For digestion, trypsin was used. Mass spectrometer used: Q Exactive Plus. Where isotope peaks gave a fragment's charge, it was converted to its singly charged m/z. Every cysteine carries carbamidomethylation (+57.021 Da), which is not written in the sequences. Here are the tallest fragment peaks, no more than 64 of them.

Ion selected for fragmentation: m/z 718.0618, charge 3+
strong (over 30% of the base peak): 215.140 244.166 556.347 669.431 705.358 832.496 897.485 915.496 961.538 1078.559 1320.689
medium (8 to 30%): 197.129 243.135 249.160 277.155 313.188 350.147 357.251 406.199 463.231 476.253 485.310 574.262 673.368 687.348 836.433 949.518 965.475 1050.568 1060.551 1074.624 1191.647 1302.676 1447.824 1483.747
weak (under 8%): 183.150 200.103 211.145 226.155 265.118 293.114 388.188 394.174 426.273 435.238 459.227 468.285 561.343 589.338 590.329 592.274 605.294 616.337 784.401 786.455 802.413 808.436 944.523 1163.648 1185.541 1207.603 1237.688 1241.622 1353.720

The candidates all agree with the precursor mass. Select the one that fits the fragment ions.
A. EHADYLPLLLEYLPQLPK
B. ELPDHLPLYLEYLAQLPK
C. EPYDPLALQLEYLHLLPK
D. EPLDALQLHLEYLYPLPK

The peptide is ELPDHLPLYLEYLAQLPK (B). Matched fragment ions of the b and y series: 3 for A, 19 for B, 2 for C and 2 for D.

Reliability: 99%
Fragment ions:
int LP-CO: 183.150
int AQ: 200.103
int LP: 211.145
a2: 215.140
y2-H2O: 226.155
b2: 243.135
y2: 244.166
int LY-CO: 249.160
int EY-CO: 265.118
int LY: 277.155
int EY: 293.114
int LAQ: 313.188
int PDH: 350.147
y3: 357.251
int YLE-H2O: 388.188
int YLE: 406.199
int LAQL: 426.273
int LPDH: 463.231
y4-NH3: 468.285
int YLAQ: 476.253
y4: 485.310
y5: 556.347
b5-H2O: 574.262
b5: 592.274
int PLYLE: 616.337
y6: 669.431
int PDHLPL: 673.368
b6-H2O: 687.348
b6: 705.358
b7-H2O: 784.401
b7: 802.413
y7: 832.496
b8-H2O: 897.485
b8: 915.496
y8: 961.538
a9: 1050.568
b9-H2O: 1060.551
y9: 1074.624
b9: 1078.559
a10: 1163.648
b10: 1191.647
y10: 1237.688
b11-H2O: 1302.676
b11: 1320.689
y12: 1447.824
b12: 1483.747